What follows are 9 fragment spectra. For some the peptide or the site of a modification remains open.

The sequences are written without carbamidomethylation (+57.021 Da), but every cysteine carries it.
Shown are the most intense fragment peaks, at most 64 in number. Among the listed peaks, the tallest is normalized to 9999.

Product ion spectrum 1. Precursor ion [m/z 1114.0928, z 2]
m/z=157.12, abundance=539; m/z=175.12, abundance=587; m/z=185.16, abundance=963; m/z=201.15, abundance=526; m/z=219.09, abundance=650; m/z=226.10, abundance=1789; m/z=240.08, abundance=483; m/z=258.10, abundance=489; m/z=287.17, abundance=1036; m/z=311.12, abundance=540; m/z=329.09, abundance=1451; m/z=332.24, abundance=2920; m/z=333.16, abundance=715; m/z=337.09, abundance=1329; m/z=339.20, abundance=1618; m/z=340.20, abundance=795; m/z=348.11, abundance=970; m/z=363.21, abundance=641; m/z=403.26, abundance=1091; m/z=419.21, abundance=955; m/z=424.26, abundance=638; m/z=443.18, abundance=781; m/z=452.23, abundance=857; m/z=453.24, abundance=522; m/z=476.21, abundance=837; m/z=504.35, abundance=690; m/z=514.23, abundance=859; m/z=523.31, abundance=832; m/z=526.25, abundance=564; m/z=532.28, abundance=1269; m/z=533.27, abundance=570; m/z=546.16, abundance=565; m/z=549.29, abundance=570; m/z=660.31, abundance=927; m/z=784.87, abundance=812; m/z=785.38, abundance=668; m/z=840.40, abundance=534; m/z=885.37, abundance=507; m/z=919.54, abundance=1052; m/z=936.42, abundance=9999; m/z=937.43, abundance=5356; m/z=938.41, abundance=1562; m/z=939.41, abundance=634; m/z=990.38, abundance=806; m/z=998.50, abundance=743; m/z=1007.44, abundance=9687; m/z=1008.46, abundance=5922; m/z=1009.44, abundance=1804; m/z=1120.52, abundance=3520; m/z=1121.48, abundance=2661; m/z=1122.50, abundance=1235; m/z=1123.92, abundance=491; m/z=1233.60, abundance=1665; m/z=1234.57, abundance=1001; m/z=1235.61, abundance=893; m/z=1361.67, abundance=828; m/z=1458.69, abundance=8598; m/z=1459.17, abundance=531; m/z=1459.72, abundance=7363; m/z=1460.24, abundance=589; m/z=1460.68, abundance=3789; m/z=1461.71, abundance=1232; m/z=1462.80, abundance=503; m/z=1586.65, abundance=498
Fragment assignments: -
Best match: unassigned

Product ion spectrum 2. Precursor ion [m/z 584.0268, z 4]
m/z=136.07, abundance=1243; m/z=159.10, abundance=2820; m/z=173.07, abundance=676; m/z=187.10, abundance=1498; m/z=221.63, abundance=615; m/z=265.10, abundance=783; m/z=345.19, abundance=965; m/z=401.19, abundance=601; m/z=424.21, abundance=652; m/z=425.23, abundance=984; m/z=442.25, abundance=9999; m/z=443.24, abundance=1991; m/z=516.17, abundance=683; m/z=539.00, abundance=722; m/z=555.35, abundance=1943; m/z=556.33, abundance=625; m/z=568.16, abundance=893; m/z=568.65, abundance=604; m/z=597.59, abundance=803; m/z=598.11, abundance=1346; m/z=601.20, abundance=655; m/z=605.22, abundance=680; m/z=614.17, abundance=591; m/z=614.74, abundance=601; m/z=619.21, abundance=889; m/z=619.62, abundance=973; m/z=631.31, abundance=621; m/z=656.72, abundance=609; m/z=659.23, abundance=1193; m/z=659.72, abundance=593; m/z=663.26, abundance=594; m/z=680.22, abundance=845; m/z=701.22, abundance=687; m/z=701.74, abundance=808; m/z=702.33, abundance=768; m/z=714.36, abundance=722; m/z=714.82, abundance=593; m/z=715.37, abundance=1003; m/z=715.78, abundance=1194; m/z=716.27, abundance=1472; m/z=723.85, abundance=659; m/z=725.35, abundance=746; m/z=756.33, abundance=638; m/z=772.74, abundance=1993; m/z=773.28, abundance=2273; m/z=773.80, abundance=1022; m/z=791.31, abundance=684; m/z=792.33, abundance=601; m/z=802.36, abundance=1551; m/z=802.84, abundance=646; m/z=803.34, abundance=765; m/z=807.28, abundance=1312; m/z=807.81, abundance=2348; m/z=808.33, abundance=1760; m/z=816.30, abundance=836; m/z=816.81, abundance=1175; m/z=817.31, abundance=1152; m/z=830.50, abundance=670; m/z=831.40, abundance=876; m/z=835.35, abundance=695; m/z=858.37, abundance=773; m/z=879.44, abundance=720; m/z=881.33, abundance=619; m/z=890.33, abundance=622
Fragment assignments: -
Best match: unidentified

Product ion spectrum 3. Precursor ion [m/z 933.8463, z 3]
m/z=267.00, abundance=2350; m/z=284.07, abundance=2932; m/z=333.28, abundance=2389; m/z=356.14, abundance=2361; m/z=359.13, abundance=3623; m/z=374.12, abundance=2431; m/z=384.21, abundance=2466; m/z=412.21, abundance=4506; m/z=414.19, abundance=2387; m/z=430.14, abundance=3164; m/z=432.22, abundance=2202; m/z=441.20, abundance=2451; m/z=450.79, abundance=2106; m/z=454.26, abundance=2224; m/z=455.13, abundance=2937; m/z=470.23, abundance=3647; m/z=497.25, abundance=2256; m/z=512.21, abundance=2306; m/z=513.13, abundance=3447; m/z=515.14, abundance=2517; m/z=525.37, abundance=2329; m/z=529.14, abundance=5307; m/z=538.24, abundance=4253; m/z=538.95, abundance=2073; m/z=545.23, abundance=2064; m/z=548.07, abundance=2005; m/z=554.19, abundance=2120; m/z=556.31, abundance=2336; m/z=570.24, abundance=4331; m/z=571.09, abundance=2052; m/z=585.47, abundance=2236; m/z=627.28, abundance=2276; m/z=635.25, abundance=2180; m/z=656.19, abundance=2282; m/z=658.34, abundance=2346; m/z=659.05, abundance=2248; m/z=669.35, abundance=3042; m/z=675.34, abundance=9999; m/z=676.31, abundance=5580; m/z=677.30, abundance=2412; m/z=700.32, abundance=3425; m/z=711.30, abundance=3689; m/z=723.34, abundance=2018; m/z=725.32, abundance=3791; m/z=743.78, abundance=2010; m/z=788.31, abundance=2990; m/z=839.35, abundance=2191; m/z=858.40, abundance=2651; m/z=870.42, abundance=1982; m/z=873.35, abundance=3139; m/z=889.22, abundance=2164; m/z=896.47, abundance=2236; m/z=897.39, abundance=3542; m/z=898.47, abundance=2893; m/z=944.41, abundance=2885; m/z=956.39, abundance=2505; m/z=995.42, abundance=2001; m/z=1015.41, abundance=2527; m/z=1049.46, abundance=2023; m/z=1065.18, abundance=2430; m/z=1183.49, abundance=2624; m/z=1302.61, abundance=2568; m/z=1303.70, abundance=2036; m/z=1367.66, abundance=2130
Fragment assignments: -
Best match: no reliable match

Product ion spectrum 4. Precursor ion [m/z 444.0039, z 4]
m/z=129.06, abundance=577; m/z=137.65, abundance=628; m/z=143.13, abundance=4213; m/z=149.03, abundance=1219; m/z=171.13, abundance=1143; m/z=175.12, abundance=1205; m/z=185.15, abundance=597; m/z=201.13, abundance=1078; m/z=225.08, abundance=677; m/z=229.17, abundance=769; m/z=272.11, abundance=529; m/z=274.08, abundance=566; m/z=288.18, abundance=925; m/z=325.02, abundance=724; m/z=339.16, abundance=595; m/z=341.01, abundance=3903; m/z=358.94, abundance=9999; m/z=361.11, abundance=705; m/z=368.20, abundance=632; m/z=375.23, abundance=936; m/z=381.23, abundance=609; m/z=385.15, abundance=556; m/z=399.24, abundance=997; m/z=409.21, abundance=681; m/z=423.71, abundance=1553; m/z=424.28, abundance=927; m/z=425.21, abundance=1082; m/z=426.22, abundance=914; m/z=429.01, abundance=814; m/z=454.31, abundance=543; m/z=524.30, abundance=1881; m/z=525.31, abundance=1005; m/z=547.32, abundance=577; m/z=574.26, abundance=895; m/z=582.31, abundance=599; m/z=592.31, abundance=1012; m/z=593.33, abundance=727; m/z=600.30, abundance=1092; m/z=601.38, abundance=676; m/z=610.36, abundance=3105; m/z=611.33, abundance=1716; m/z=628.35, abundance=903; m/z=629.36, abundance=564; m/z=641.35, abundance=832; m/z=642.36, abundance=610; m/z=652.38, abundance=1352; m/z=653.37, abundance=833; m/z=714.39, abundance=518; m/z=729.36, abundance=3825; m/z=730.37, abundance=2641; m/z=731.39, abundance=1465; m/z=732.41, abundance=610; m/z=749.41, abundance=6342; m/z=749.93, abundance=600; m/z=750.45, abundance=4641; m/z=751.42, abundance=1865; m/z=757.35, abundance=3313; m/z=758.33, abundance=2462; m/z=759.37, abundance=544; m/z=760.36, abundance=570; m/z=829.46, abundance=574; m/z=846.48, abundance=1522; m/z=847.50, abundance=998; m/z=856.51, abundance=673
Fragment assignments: -
Best match: no reliable match

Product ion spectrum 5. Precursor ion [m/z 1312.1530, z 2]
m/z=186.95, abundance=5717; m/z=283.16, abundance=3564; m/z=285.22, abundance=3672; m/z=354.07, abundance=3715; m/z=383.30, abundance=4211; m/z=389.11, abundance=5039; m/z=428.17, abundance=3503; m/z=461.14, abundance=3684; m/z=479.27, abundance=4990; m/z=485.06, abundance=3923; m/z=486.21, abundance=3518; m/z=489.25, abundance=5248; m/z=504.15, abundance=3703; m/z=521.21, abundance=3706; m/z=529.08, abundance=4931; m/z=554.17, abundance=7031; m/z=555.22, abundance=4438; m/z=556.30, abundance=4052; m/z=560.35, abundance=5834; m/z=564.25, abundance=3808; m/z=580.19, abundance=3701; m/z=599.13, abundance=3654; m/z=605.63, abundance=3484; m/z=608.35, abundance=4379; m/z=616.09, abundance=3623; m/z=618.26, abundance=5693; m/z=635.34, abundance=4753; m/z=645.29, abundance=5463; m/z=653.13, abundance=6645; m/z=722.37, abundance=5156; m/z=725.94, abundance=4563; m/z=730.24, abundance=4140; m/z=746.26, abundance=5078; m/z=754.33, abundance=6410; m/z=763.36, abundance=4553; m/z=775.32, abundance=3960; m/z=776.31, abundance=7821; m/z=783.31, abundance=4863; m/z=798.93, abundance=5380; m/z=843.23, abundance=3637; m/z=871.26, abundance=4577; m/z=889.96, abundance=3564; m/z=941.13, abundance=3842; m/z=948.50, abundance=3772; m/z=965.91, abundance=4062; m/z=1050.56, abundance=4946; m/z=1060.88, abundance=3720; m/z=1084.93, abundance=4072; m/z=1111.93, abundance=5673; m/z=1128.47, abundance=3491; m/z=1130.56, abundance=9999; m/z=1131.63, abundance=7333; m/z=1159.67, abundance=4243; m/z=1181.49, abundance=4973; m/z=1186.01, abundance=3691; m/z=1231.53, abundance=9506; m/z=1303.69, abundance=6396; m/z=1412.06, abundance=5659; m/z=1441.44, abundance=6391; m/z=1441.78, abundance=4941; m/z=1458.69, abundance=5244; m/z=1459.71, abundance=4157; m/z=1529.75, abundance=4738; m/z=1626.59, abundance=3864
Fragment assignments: -
Best match: none found

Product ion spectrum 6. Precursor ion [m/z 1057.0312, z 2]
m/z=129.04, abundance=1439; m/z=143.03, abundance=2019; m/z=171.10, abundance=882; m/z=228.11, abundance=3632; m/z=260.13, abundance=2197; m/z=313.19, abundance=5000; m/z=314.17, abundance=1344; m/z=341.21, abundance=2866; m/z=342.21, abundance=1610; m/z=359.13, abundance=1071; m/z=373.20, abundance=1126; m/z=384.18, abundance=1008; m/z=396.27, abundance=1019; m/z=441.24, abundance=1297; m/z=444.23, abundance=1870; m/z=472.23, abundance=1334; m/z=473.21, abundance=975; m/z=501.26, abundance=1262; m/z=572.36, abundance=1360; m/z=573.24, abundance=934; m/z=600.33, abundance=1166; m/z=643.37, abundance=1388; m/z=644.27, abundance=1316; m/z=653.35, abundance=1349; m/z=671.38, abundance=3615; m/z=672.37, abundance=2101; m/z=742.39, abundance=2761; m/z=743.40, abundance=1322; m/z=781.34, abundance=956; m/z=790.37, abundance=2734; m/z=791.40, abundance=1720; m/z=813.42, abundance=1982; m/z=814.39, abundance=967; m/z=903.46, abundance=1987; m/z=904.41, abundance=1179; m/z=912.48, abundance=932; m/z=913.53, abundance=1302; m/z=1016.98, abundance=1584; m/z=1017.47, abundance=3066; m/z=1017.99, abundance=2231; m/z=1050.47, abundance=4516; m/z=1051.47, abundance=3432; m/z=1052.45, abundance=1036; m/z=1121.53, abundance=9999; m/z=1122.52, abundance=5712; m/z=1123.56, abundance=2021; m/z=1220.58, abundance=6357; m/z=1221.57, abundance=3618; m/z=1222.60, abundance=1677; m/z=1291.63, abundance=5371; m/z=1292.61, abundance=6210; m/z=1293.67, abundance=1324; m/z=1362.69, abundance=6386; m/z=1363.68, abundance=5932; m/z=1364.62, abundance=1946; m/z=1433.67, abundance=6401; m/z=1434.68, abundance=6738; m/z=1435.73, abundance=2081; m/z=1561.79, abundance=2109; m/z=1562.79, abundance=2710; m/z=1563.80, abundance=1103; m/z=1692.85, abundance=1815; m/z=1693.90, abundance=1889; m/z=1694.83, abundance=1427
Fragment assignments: 143.03 a2, 171.10 b2, 228.11 b3, 313.19 a4, 341.21 b4, 373.20 y3-NH3, 444.23 a5 or y4-NH3, 472.23 b5, 572.36 a6, 600.33 b6, 643.37 a7, 653.35 b7-H2O, 671.38 b7, 742.39 b8, 743.40 b8 isotope, 813.42 b9, 814.39 b9 isotope, 912.48 b10
Best match: AVGIMKAAAVAFINNT(+79.97)ASQR (50%); AVGIMKAAAVAFINNTAS(+79.97)QR (25%); none of these (25%)

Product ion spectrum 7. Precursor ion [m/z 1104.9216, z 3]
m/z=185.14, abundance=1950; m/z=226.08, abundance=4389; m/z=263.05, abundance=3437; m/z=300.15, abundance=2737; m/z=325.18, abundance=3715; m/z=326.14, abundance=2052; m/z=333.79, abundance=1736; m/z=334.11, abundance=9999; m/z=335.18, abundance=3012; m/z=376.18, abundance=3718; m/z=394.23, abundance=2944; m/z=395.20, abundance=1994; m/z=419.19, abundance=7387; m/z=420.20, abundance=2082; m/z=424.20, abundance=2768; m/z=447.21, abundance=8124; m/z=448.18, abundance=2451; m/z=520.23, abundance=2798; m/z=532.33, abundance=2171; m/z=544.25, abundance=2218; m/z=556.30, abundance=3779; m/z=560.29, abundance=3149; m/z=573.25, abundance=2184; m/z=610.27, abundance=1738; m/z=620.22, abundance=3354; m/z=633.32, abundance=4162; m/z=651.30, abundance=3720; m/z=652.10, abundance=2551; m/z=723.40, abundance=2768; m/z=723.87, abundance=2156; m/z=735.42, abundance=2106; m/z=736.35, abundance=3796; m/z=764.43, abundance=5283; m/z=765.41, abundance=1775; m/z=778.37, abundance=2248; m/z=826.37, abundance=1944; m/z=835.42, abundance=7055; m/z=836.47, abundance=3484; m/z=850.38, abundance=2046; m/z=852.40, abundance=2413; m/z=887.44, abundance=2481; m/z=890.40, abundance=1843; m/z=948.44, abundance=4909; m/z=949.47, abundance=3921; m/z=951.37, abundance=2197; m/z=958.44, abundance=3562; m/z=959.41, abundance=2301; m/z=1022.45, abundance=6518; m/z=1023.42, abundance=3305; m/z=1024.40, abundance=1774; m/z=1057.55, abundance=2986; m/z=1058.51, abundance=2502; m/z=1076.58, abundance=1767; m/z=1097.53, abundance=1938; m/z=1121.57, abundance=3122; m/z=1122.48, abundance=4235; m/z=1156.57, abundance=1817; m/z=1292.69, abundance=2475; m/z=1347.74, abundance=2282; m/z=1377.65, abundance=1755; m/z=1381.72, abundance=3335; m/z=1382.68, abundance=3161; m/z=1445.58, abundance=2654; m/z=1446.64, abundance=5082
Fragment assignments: 424.20 y7++, 532.33 y4-H2O, 573.25 b4, 1022.45 b19++, 1057.55 y9, 1058.51 y9 isotope, 1097.53 y20++, 1156.57 y10
Best match: WWSIAASFGITAGVALLWLLVIPAEPNCEK (60%); none of these (40%)

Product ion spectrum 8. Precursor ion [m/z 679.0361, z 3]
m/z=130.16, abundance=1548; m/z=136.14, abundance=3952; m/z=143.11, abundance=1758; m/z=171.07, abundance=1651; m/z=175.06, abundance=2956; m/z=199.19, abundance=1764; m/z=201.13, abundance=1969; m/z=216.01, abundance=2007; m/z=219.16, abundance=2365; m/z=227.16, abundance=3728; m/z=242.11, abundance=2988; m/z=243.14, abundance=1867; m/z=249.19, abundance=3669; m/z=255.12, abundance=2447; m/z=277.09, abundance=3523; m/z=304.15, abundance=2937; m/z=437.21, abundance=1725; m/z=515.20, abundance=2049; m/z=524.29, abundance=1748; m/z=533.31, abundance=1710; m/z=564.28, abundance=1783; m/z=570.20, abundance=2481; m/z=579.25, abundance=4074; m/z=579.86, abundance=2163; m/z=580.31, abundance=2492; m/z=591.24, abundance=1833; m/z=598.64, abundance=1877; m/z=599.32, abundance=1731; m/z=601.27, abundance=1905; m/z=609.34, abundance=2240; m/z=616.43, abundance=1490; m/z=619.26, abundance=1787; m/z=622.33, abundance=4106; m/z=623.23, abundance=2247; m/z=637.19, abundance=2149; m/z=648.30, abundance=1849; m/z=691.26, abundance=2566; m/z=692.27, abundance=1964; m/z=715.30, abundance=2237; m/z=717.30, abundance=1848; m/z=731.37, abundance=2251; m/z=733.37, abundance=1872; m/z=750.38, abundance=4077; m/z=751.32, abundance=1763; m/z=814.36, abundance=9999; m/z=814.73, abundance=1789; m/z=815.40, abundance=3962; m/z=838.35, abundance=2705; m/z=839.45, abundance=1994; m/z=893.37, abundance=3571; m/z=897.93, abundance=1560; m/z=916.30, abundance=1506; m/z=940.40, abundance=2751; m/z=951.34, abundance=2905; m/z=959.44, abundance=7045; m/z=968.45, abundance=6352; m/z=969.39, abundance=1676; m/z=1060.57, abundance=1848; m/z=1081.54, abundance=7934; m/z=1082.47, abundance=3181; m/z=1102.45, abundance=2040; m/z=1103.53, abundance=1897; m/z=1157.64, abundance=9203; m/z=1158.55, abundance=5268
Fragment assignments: -
Best match: no confident match

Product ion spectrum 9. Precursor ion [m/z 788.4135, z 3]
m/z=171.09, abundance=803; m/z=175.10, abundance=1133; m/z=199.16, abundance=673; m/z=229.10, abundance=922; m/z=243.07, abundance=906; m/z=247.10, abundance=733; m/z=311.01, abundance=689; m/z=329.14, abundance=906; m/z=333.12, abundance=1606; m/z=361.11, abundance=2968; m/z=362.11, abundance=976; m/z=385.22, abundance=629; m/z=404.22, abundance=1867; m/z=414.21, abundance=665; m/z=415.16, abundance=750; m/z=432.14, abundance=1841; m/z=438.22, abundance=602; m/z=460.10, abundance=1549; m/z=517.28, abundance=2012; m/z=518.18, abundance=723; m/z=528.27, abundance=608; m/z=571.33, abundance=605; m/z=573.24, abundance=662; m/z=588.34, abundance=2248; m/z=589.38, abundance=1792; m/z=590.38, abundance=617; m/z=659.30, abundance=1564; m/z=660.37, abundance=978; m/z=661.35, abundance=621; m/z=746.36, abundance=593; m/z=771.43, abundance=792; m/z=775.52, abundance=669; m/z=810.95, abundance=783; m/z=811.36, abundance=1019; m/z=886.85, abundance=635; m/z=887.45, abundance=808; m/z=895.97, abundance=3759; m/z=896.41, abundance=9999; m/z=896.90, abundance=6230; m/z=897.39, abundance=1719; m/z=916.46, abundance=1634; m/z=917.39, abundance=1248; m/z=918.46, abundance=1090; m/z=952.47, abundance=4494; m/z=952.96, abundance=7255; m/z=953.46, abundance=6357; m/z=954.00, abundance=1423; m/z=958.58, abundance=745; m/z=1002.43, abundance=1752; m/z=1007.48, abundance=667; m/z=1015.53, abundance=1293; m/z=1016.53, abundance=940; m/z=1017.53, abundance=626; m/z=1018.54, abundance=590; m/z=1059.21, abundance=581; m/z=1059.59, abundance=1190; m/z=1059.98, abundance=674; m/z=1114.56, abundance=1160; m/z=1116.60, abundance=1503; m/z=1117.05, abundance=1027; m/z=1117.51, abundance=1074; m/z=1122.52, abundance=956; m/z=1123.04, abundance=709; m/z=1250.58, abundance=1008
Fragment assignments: -
Best match: unknown

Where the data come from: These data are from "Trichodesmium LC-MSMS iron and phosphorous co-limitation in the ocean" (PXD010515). This sample is of Trichodesmium erythraeum IMS101 origin. Sample details: strain: IMS101. The digestion used trypsin. Source instrument: Orbitrap Fusion. Fragment tolerance: 0.5 m/z.